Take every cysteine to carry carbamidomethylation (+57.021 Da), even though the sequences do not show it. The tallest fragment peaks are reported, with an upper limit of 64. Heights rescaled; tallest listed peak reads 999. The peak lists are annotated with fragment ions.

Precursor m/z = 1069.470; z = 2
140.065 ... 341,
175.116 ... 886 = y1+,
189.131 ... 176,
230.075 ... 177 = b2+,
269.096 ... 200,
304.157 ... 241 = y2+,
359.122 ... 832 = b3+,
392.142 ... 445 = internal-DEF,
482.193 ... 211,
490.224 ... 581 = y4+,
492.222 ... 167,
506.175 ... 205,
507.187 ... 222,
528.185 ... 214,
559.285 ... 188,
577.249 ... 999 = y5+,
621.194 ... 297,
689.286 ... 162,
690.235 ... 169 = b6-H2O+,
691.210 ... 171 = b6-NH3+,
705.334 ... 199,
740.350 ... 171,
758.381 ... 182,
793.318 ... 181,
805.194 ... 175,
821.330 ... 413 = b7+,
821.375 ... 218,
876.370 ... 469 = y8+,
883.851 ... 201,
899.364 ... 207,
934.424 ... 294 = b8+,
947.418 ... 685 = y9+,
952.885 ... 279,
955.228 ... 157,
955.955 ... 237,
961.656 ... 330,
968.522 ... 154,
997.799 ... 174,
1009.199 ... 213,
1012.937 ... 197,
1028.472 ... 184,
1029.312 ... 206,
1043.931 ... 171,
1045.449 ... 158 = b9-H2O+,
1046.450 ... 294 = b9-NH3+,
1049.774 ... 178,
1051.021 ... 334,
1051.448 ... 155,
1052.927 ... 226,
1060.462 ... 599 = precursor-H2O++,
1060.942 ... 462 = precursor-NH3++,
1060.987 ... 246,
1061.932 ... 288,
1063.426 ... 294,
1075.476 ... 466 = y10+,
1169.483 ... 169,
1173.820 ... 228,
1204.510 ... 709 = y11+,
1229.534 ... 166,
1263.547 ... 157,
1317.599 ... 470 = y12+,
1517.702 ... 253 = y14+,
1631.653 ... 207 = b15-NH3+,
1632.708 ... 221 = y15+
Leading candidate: NDEFDSLLEQAGNQSGEER
Probability: 90%
Modifications: none
Theoretical neutral mass: 2136.9196 Da
Intensity explained: 54%
Bond coverage: 13 of 18
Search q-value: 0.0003
Taxon: Haloferax mediterranei
Measured neutral mass: 2136.925 Da
Residues whose order the peaks leave open: N1-D2, S6-L7, G12-Q14, G16-E17

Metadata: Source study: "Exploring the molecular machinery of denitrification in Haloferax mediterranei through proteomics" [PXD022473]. organism=Haloferax mediterranei ATCC 33500. Sample details: strain: R-4 (ATCC 33500); material: membrane fraction (detergent micelles); genotype: wild type; treatment: anaerobic with 50 mM nitrate (denitrifying); time: 6 days anaerobic incubation; medium: 20% salt water with 0.5% yeast extract; extract: Triton X-100 solubilised membrane proteins; method: reversed-phase peptide LC, positive ESI QTOF, Auto MS/MS. Proteolytic enzyme: trypsin. Tandem mass spectra were obtained by CID.